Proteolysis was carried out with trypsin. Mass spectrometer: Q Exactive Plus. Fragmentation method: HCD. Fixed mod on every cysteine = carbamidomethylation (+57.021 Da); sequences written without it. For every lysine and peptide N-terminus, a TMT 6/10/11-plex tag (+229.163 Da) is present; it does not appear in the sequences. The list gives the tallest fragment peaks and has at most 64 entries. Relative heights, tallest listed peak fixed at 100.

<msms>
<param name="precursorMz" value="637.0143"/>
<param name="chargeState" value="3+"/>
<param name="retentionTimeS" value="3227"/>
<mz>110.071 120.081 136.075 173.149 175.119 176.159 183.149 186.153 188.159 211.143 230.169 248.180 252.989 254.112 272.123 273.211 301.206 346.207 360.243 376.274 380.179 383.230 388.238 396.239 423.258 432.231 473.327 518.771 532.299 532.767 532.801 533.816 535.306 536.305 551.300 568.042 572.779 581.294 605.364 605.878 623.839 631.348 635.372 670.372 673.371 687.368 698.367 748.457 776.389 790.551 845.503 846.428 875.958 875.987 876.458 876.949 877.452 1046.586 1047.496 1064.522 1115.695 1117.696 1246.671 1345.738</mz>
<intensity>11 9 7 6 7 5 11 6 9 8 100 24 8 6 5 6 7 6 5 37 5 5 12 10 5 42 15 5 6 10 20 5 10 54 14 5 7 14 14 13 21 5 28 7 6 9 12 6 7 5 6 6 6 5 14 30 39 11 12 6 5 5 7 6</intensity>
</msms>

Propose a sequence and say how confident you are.
ASFRGDSGGPLVCK
Estimated probability: 99%

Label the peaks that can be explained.
- 120.081: imm(F)
- 230.169: intact tag
- 273.211: a1
- 301.206: b1
- 346.207: b4++
- 360.243: a2
- 376.274: y1
- 388.238: b2
- 423.258: y5++
- 432.231: b6++
- 532.767: b9++
- 535.306: b3
- 536.305: y2
- 572.779: b10-NH3++
- 581.294: b10++
- 635.372: y3
- 687.368: b12++
- 748.457: y4
- 845.503: y5
- 846.428: b6-NH3
- 1046.586: y8
- 1047.496: b9-NH3
- 1064.522: b9

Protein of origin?
Granzyme B(G,H) (Gzmb, P04187), residues 197 to 210.

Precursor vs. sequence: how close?
Calculated m/z 637.0170 implies an error of -4.3 ppm.

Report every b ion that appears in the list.
b1, b2, b3, b4, b6, b9, b10 and b12.

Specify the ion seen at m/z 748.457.
Identity of m/z 748.457: y4 - the last 4 residues (LVCK), charge 1+.